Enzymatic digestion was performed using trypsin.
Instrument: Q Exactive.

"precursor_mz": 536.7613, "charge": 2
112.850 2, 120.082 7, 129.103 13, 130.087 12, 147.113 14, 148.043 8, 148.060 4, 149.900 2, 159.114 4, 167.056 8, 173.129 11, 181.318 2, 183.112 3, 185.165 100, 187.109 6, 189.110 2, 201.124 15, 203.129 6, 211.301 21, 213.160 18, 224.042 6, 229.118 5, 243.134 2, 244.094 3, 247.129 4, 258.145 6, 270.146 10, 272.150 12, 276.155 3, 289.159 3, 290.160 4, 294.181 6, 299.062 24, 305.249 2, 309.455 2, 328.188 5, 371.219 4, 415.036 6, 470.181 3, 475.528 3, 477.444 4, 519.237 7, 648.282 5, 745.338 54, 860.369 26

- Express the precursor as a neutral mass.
  Applying (m/z − 1.00728) × 2 yields 1071.508 Da.

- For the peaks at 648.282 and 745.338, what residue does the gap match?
  A residue mass of 97.053, that of proline (P), matches the observed gap of 97.056.

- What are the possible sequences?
  VIDPENEEK (prob. 99%)

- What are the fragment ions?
  y1-H2O = 129.103; y1-NH3 = 130.087; y1 = 147.113; a2 = 185.165; internal ID-CO = 201.124; b2 = 213.160; internal ID = 229.118; internal EN = 244.094; y2-H2O = 258.145; y2 = 276.155; b3 = 328.188; y4 = 519.237; y5 = 648.282; y6 = 745.338; y7 = 860.369

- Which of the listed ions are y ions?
  y1, y2, y4, y5, y6 and y7.

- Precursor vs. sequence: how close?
  The m/z should be 536.7615 in theory, so the error is -0.3 ppm.